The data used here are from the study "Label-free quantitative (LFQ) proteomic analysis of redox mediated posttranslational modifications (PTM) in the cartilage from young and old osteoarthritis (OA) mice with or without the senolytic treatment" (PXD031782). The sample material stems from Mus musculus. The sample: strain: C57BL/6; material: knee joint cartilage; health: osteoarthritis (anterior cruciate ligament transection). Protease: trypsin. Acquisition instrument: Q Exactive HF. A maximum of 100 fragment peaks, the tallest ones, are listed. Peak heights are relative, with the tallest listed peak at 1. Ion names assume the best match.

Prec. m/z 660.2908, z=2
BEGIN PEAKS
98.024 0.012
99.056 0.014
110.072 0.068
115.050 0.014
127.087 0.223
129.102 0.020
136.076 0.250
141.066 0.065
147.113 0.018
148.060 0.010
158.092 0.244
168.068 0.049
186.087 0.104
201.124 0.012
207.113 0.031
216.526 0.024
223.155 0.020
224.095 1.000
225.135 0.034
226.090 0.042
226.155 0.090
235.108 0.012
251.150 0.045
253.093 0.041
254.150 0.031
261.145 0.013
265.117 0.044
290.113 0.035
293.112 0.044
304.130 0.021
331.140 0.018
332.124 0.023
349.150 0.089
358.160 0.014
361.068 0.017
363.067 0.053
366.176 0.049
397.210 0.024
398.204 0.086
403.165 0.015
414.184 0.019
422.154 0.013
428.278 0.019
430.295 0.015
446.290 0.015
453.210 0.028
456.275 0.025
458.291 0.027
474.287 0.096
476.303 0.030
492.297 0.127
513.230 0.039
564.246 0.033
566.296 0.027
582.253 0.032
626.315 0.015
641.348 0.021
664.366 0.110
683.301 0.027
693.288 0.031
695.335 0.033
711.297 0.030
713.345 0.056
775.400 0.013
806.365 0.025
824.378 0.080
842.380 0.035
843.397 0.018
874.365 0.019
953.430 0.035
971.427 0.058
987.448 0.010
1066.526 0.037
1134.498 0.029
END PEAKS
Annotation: y1+ 148.060 | y2+ 261.145 | y3+ 398.204 | y4+ 513.230 | y5+ 626.315 | y6+ 713.345 | y8+ 971.427 | y9+ 1134.498 | b2+ 186.087 | b3+ 349.150 | y6-H2O+ 695.335 | y7-H2O+ 824.378 | y8-H2O+ 953.430 | b3-H2O+ 331.140 | b3-NH3+ 332.124 | a2+ 158.092 | int. LDH 366.176 | int. YEE 422.154 | int. SLDH 453.210 | imm. H 110.072 | imm. Y 136.076
Rank 1: NAYEESLDHLE
Estimated confidence: 99%
Modified residues: none
Precursor mass error: -0.5 ppm
Matched intensity: 32%
Measured neutral mass: 1318.567 Da
Order taken from the database: N1-A2